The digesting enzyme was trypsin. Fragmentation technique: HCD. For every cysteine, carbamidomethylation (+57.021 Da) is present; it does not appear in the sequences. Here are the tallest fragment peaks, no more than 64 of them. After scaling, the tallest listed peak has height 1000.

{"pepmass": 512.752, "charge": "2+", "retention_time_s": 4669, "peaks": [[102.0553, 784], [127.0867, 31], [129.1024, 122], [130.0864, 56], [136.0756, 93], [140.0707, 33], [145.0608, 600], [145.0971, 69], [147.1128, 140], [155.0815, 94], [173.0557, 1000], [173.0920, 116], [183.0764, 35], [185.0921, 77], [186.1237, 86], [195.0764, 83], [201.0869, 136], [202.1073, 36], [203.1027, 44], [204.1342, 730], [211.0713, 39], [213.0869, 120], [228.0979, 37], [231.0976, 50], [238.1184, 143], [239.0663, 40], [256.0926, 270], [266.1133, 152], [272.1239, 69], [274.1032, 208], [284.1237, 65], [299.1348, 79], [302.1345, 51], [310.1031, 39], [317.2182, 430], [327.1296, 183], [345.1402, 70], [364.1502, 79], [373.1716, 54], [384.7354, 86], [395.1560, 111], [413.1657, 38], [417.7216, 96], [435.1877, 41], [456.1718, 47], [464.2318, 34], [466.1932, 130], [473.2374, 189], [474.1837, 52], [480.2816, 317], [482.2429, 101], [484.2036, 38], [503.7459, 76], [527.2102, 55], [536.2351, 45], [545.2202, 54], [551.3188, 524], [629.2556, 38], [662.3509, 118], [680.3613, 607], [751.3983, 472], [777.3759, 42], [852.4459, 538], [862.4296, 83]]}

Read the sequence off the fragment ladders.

The 2+ precursor ion, m/z 512.752, has neutral mass 1023.489 Da.

Stepping through the y ions from the C-terminus, beginning from water plus a proton (19.018):
y1 147.1128: +128.0950 = K
y2 204.1342: +57.0214 = G
y3 317.2182: +113.0840 = L/I
y4 480.2816: +163.0634 = Y
y5 551.3188: +71.0372 = A
y6 680.3613: +129.0425 = E
y7 751.3983: +71.0370 = A
y8 852.4459: +101.0476 = T
Intact peptide (MH+) less the final y ion: 172.05 = possibly D + G (order not shown)

b series (read from the N-terminus; start 1.007, a proton):
b(n) 173.0557: +172.0484 = possibly D + G (order not shown)
b(n) 274.1032: +101.0475 = T
b(n) 345.1402: +71.0370 = A
b(n) 474.1837: +129.0435 = E
b(n) 545.2202: +71.0365 = A

The steps fix <gap 172.0484>TAEAYLGK, where a mass stands for residues that they leave open. L = Leu or Ile.

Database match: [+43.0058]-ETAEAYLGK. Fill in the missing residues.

172.0484 = [+43.0058]-E (calculated 172.048)
Its calculated mass is 1023.487 Da, and the precursor gives 1023.489.

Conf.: secure
Fragment annotation: 147.1128 is y1, 204.1342 is y2, 317.2182 is y3, 480.2816 is y4, 551.3188 is y5, 680.3613 is y6, 751.3983 is y7, 852.4459 is y8, 173.0557 is b1, 274.1032 is b2, 345.1402 is b3, 474.1837 is b4, 545.2202 is b5, 129.1024 is y1-H2O, 130.0864 is y1-NH3, 186.1237 is y2-H2O, 662.3509 is y6-H2O, 417.7216 is y8-H2O++, 256.0926 is b2-H2O, 327.1296 is b3-H2O, 456.1718 is b4-H2O, 527.2102 is b5-H2O, 145.0608 is a1, 503.7459 is prec-H2O++, 145.0971 is internal TA-CO, 155.0815 is internal TA-H2O, 173.0920 is internal TA, 183.0764 is internal AE-H2O, 201.0869 is internal AE, 272.1239 is internal AEA, 284.1237 is internal TAE-H2O, 302.1345 is internal TAE, 364.1502 is internal EAY, 373.1716 is internal TAEA, 435.1877 is internal AEAY, 102.0553 is E immonium, 136.0756 is Y immonium